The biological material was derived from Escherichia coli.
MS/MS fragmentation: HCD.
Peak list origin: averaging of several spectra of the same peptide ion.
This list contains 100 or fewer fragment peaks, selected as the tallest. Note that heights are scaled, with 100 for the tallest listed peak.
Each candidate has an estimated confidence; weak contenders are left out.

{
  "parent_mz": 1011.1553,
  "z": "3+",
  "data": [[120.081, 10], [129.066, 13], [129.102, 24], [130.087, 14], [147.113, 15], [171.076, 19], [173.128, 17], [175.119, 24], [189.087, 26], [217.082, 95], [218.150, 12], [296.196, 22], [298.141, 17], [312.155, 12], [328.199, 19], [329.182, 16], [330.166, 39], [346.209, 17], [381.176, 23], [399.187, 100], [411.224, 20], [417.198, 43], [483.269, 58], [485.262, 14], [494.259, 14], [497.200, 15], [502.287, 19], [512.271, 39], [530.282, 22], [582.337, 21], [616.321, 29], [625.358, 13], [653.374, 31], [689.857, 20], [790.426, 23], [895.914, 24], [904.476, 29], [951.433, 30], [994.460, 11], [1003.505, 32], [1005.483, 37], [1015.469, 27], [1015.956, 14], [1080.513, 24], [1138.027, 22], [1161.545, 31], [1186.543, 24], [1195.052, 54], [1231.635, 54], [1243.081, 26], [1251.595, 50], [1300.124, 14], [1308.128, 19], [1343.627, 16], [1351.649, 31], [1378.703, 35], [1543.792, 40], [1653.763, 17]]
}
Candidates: {"TDLSLLNDLQQHC(+57.02)DFPMVNHAVHQAK": "99%"}
PTMs: carbamidomethylation on C13
Molecular formula: C130H203N39O41S2
Matched intensity: 79%
Backbone bonds with an ion: 19 of 25
Order not shown by the fragments: T1-D2, L9-Q11, C13-D14, P16-V18
Fragment ions:
120.081	Imm-F
129.102	y1-H2O
130.087	y1-NH3
147.113	y1
189.087	a2
217.082	b2
218.150	y2
312.155	b3-H2O
328.199	y3-H2O
329.182	y3-NH3
330.166	b3
346.209	y3
399.187	b4-H2O
417.198	b4
483.269	y4
502.287	a5
512.271	b5-H2O
530.282	b5
582.337	y5
616.321	y11 2+
625.358	b6-H2O
653.374	y6
689.857	b12 2+
790.426	y7
895.914	y15 2+
904.476	y8
951.433	y16-NH3 2+
1005.483	prec-NH3 3+
1015.469	y17-NH3 2+
1015.956	y17-NH3 2+ M+1
1080.513	y18 2+
1138.027	y19 2+
1186.543	y20-NH3 2+
1195.052	y20 2+
1231.635	y11
1243.081	y21-NH3 2+
1251.595	y21 2+
1308.128	y22 2+
1343.627	b23 2+
1351.649	y23 2+
1378.703	b12
1653.763	b14